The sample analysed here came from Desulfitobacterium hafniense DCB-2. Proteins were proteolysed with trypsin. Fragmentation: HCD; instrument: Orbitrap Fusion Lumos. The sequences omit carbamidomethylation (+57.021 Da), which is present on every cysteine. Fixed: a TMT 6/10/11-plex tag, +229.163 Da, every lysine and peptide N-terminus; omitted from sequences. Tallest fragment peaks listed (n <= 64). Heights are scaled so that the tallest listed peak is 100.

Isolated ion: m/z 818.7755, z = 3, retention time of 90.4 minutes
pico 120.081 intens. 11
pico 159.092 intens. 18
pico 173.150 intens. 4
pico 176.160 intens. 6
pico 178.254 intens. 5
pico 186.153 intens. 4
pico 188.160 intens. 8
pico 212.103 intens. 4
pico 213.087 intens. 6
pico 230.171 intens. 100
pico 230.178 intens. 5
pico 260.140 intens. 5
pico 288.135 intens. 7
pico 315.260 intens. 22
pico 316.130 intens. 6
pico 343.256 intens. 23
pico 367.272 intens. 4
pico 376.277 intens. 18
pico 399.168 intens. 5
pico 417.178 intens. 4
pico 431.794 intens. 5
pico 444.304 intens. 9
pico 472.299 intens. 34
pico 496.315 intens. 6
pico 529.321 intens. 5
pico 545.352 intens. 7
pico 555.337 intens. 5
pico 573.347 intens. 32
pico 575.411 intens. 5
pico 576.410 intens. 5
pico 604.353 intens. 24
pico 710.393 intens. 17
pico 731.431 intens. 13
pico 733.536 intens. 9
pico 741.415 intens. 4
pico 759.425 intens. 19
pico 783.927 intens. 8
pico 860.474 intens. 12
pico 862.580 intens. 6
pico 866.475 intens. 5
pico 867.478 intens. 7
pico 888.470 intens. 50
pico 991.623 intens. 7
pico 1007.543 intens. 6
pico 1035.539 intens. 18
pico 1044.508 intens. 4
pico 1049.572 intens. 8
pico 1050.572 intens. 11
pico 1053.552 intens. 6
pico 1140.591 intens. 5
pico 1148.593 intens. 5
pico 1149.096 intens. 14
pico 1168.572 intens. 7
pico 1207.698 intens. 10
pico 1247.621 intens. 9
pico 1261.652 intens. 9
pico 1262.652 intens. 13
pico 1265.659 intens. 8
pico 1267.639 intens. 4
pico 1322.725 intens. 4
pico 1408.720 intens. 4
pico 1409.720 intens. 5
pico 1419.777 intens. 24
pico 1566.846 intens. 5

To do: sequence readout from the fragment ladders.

Charge 3+ and m/z 818.7755 put the neutral mass of the precursor at 2453.305 Da.

The y ladder begins at 19.018 (water plus a proton) and is read from the C-terminus:
y1 376.277: +357.259 = K(+229.16)
y2 733.536: +357.259 = K(+229.16)
y3 862.580: +129.044 = E
y4 991.623: +129.043 = E
y6 1207.698: +216.075 = maybe D + T, or E + S; order not shown
y7 1322.725: +115.027 = D
y8 1419.777: +97.052 = P
y9 1566.846: +147.069 = F
Subtracting the last y ion from MH+: 887.47 = a stretch of undetermined residues

b ladder, read from the N-terminal end, beginning with a proton (1.007):
b1 343.256: +342.249 = L/I with the terminal +229.16
b2 472.299: +129.043 = E
b3 573.347: +101.048 = T
b4 759.425: +186.078 = W
b5 888.470: +129.045 = E
b6 1035.539: +147.069 = F
b8 1247.621: +212.082 = maybe D + P; order not shown

Reading, N- to C-terminus: LETWEFPD<216.075>EEKK (unresolved stretches are given as masses). L is written for L/I.

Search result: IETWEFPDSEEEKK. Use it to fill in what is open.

- SE: calculated 216.075, observed 216.075
Peptide mass: 2453.293 Da (calculated).

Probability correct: 0.99
Fragment assignments: 120.081 = imm(F); 159.092 = imm(W); 213.087 = int(PD); 230.171 = tag ion; 260.140 = int(TW-CO); 288.135 = int(TW); 315.260 = a1; 316.130 = int(WE); 343.256 = b1; 367.272 = y2++; 376.277 = y1; 399.168 = int(ETW-H2O); 417.178 = int(ETW); 431.794 = y3++; 444.304 = a2; 472.299 = b2; 496.315 = y4++; 545.352 = a3; 555.337 = b3-H2O; 573.347 = b3; 604.353 = y6++; 710.393 = y8++; 731.431 = a4; 733.536 = y2; 741.415 = b4-H2O; 759.425 = b4; 783.927 = y9++; 860.474 = a5; 862.580 = y3; 888.470 = b5; 991.623 = y4; 1007.543 = a6; 1035.539 = b6; 1207.698 = y6; 1247.621 = b8; 1322.725 = y7; 1419.777 = y8; 1566.846 = y9